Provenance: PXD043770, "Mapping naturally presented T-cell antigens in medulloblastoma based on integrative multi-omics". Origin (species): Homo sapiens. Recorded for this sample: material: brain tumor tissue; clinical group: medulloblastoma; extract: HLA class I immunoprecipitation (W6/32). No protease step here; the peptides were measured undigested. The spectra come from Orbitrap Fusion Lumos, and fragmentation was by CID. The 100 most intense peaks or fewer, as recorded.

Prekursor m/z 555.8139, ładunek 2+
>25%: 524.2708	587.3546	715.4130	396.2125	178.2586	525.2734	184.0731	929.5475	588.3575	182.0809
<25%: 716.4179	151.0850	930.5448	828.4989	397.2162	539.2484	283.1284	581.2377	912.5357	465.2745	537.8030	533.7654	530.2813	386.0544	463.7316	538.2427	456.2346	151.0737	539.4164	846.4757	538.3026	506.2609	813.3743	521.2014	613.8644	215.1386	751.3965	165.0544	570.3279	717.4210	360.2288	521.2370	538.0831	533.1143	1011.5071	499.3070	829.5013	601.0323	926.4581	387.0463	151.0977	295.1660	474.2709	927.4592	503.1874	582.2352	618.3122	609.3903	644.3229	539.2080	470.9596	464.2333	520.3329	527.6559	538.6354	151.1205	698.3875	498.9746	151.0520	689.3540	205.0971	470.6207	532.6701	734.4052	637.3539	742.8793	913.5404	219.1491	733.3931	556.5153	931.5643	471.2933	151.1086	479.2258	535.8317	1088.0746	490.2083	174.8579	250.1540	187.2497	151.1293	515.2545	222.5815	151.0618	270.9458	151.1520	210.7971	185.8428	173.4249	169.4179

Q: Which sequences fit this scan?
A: FVLNIQLTY
Conf.: 0.99

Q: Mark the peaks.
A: 524.27 is y4; 587.35 is b5; 715.41 is b6; 396.21 is y3; 525.27 is y4 13C; 929.55 is b8; 588.36 is b5 13C; 182.08 is y1; 716.42 is b6 13C; 930.54 is b8 13C; 828.50 is b7; 397.22 is y3 13C; 283.13 is y2; 846.48 is y7-H2O; 506.26 is y4-H2O; 215.14 is internal LT; 751.40 is y6; 570.33 is b5-NH3; 717.42 is b6 13C2; 360.23 is b3; 829.50 is b7 13C; 474.27 is b4; 698.39 is b6-NH3; 637.35 is y5; 219.15 is a2; 733.39 is y6-H2O